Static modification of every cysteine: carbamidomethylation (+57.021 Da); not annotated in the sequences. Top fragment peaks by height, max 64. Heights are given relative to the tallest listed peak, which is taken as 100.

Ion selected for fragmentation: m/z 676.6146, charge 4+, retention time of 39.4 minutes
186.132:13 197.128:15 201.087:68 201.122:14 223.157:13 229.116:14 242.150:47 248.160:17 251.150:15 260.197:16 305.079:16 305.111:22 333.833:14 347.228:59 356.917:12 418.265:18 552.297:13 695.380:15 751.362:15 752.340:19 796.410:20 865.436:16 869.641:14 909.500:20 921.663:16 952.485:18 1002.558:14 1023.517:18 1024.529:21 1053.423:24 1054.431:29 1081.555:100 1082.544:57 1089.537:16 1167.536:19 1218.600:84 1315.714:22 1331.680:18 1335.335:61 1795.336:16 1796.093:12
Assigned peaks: 260.197 = y2 +LK, 347.228 = y3 +S, 418.265 = y4 +A, 695.380 = y6 +NY, 796.410 = y7 +T, 909.500 = y8 +L, 1024.529 = y9 +D, 1081.555 = y10 +G, 1218.600 = y11 +H, 1331.680 = y12 +L, 242.150 = b3 +VAA, 1023.517 = b10, 201.122 = y4-NH3²⁺, 201.087 = int AE, 223.157 = int HI-CO, 229.116 = int DL, 251.150 = int HI
Suggested sequence: VAAELGDRPNVHILHGDLTNYASLK
Confidence: near certain, 99%
Theoretical neutral mass: 2702.4140 Da
Error: +5.6 ppm
Source protein: Short chain dehydrogenase (SMACR_01191, A0A8S8ZXZ9)
Position in protein: 43-67
Organism: Sordaria macrospora
Observed mass: 2702.429 Da

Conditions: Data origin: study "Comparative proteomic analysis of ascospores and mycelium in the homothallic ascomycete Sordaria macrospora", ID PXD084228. Taxonomy: Sordaria macrospora. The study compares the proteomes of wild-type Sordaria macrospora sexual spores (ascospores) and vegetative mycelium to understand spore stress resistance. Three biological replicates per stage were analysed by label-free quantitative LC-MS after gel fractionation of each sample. Protease: trypsin. Spectra were acquired by HCD fragmentation; the instrument was Q Exactive HF.